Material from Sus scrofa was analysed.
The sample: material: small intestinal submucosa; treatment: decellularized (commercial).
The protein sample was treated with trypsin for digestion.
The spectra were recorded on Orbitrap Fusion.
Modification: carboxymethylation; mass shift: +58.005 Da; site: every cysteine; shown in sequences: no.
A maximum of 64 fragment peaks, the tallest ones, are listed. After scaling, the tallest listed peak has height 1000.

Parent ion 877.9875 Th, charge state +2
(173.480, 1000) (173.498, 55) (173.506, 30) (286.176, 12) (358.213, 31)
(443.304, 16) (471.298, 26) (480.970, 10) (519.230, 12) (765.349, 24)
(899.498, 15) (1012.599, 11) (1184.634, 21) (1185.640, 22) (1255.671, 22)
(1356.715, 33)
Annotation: 286.176 [b3] | 899.498 [y7] | 1184.634 [y10] | 1185.640 [y10 isotope] | 1255.671 [y11] | 1356.715 [y12]
Leading candidate: TALLTAGDIYLLSTFR 90%
Modifications: none
Molecular formula: C81H131N19O24
Bond coverage: 5 of 15
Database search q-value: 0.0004
Precursor neutral mass: 1753.960 Da
Order not fixed by the main ion series: T1-L3, G7-I9, Y10-R16